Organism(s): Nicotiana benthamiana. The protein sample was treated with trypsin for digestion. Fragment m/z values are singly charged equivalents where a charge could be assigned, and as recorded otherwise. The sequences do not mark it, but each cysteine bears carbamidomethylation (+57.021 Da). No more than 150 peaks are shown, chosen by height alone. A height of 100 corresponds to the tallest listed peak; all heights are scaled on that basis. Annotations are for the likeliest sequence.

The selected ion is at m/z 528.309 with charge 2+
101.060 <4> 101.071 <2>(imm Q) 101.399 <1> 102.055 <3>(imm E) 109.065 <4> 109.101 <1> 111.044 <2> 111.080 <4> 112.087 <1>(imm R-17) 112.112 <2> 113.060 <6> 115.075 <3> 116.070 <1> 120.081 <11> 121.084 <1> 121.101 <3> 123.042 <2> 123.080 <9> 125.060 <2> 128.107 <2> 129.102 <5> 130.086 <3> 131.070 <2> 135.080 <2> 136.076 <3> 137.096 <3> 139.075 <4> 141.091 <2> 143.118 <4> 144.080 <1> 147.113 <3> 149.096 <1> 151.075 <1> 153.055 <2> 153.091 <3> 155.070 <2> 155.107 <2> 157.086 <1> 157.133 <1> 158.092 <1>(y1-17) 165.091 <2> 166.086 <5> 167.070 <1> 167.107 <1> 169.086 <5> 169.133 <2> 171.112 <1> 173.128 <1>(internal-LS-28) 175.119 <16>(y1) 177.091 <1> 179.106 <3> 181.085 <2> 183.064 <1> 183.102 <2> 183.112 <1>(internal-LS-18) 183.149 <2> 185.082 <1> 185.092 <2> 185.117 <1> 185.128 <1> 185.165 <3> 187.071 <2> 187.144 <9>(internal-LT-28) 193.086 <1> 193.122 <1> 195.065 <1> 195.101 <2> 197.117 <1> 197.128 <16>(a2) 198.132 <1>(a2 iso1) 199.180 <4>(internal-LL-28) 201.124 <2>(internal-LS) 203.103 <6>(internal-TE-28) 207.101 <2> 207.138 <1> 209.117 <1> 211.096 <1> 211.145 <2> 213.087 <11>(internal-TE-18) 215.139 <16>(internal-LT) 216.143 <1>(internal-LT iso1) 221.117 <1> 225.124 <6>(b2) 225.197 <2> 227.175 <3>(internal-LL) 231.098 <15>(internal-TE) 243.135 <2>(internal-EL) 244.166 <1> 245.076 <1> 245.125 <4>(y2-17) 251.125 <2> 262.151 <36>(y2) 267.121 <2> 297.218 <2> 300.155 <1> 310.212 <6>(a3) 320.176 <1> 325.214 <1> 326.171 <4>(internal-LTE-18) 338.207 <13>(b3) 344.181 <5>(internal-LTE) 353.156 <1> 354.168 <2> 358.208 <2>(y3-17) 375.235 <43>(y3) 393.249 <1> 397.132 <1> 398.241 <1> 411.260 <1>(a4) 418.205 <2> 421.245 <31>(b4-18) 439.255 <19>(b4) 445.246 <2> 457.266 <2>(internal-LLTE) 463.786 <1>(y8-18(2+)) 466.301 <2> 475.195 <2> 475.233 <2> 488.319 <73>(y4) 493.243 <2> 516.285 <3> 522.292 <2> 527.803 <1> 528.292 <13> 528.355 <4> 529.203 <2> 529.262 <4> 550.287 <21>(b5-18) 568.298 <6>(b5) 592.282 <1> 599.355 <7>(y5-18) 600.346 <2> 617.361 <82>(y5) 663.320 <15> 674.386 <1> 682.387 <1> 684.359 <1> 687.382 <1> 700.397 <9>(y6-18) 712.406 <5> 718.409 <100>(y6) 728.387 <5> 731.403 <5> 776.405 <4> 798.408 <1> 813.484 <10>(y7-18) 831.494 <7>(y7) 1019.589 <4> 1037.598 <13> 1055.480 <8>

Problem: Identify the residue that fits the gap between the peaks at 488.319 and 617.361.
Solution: With a residue mass of 129.043, glutamate (E) matches the gap of 129.042.

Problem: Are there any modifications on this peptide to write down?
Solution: Yes, report cyclisation to pyroglutamate on the N-terminus.

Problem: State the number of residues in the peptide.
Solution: The peptide is 9 residues long.

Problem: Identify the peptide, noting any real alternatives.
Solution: (pyro)-QLLTELLSR (99%)

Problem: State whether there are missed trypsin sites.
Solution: No, none.

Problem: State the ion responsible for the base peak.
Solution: For m/z 718.409, the assignment is y6: the last 6 residues (TELLSR), charge 1+.

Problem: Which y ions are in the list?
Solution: y1, y2, y3, y4, y5, y6 and y7.